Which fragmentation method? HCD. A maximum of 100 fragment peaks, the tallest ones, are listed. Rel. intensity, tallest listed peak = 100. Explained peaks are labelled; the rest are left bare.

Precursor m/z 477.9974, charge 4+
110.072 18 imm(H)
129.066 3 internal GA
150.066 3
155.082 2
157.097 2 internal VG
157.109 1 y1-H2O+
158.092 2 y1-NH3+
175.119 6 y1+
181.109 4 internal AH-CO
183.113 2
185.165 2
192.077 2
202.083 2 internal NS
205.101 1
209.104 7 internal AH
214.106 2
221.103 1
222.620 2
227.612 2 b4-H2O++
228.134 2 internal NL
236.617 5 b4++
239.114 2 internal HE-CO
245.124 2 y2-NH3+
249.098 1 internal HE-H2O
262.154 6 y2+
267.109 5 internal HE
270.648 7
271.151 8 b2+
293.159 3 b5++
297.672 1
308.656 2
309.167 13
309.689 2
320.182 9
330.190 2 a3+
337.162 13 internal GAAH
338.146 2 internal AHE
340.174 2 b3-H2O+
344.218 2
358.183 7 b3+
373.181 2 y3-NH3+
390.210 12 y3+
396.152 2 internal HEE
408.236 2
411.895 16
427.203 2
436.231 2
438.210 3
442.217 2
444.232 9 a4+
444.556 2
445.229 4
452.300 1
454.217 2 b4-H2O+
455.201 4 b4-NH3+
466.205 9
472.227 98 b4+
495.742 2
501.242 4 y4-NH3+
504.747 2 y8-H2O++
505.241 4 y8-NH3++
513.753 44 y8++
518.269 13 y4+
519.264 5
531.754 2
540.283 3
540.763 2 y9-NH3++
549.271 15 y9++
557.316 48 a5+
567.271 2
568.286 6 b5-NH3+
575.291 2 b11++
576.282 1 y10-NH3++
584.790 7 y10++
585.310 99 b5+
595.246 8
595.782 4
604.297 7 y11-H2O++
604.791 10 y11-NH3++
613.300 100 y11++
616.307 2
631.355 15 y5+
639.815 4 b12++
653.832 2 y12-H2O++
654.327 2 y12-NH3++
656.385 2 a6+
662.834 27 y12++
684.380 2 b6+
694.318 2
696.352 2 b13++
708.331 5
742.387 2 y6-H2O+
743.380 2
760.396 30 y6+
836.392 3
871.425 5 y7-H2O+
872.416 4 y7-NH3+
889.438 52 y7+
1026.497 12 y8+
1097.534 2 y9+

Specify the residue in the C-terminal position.
R = arginine.

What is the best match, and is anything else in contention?
RNSNLVGAAHEELQQSR, probability 99%

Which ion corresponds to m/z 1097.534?
m/z: 1097.534 | Ion: y9+ | Description: the last 9 residues (AHEELQQSR), charge 1+

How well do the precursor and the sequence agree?
Calc. m/z 477.9963, error +2.3 ppm.

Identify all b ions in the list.
b2, b3, b4, b5, b6, b11, b12 and b13.